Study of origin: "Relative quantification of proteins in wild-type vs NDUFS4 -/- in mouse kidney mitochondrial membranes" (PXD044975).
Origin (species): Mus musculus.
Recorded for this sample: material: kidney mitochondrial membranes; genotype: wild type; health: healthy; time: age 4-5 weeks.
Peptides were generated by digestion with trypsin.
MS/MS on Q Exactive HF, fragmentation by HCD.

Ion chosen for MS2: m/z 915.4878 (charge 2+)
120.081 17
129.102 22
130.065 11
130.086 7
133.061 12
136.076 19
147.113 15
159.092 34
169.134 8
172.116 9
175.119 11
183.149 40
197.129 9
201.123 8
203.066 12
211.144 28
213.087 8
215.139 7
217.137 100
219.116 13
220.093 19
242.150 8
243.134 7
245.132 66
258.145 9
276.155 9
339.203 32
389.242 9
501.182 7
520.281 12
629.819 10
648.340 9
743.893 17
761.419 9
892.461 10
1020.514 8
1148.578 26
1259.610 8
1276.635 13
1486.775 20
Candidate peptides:
1. MIVPLQGAQMLQMLEK, near certain
PTMs: none; Molecular formula: C80H140N20O22S3; Error: -0.1 ppm; Matched intensity: 74%; Bond coverage: 12 of 15; Species: Mus musculus; Residues whose order the peaks leave open: M1-I2, P4-L5, G7-A8
Interpreted peaks:
mz,ion
129.102,y1-H2O
130.086,y1-NH3
147.113,y1
169.134,int VP-CO
183.149,int PL-CO
197.129,int VP
211.144,int PL
215.139,int LE-CO
217.137,a2
242.150,int LQ
243.134,int LE
245.132,b2
258.145,y2-H2O
276.155,y2
339.203,int PLQ
389.242,y3
520.281,y4
629.819,y11-H2O²⁺
648.340,y5
743.893,y13²⁺
761.419,y6
892.461,y7
1020.514,y8
1148.578,y10
1259.610,y11-NH3
1276.635,y11
1486.775,y13